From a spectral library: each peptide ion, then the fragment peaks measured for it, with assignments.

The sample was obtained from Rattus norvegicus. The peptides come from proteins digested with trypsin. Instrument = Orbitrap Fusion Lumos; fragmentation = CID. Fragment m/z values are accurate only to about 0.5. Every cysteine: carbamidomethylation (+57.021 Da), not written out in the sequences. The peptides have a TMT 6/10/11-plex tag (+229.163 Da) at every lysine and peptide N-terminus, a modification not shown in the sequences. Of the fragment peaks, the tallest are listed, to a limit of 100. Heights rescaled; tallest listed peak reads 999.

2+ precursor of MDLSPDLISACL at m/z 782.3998
274.16 43 y2-H2O
292.11 214 y2
319.16 65
329.28 28
330.15 19
363.10 25 y3
376.21 30
408.26 22
432.20 21 y4-H2O
450.15 273 y4
458.21 26 b2-H2O
501.27 26
545.91 19
553.25 20
553.92 39
557.81 96
563.24 114 y5
564.16 19 y5 M+1
581.30 26
585.34 30
589.37 88 b3
592.41 35
599.21 46
600.52 20
601.35 64
606.22 18
617.49 73
618.34 231
627.84 392
635.31 21
636.86 107
638.12 19
641.70 39
645.30 49
653.99 20
655.08 19
657.54 21
671.39 69
676.32 154 b4 or y6
684.48 24
685.61 28
687.97 22
689.03 31
690.25 50
691.47 26
698.57 18
699.22 50
699.84 311
700.72 40
704.51 27
707.91 31
715.98 21
716.89 189
721.52 29
722.50 25
725.97 38
727.90 78
732.10 52
732.90 52
745.94 27
746.93 23
750.04 28
752.13 24
753.03 19
754.43 35
759.43 19
760.72 48
761.39 78
764.32 117
765.27 45
766.02 25
770.28 53
772.47 22
773.47 159
774.59 22
835.25 19
841.31 18
842.62 41
860.38 23 a6
888.40 144 y8 or b6
975.45 81 y9
1000.82 20
1001.56 118 b7
1006.63 26
1007.53 23
1025.71 25
1034.33 46
1057.54 26
1058.67 21
1091.15 18
1105.45 23
1106.54 68
1114.65 999 b8
1115.83 32 b8 M+1
1116.65 21
1201.61 102 b9
1234.57 50
1235.65 126
1254.70 19
1272.71 376 b10
Probability: 99%